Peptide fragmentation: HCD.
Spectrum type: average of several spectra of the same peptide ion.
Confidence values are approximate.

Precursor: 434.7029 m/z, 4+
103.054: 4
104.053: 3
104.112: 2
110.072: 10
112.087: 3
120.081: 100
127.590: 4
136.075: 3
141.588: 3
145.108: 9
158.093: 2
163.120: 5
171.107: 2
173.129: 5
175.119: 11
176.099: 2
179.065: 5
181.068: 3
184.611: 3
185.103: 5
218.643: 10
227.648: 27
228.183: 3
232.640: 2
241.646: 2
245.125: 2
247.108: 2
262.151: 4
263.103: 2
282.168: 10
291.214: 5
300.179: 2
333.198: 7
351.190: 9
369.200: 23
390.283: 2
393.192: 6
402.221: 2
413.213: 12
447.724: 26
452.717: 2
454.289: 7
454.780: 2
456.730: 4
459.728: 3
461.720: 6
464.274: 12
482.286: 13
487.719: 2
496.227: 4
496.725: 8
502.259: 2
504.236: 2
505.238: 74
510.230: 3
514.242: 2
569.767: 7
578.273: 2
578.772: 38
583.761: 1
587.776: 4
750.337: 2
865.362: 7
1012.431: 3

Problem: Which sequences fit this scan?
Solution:
- [+144.1021]-HSLFDS[+79.9663]C[+57.0215]K[+144.1021]MSR, 99%

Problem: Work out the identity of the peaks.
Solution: 104.05 is imm. M; 110.07 is imm. H; 112.09 is imm. R-NH3; 120.08 is imm. F; 141.59 is b1++; 145.11 is intact tag; 158.09 is y1-NH3+; 175.12 is y1+; 176.10 is b2-H2O++; 185.10 is b2++; 232.64 is b3-H2O++; 241.65 is b3++; 245.13 is y2-NH3+; 262.15 is y2+; 263.10 is int FD; 282.17 is b1+; 333.20 is y4++; 351.19 is b2-H2O+; 369.20 is b2+; 393.19 is y3+; 413.21 is y5++; 447.72 is y6-H3PO4++; 454.29 is a3+; 464.27 is b3-H2O+; 482.29 is b3+; 505.24 is y7-H3PO4++; 578.77 is y8-H3PO4++

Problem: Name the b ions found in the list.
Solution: b1, b2 and b3.

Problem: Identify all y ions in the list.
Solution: y1, y2, y3, y4 and y5.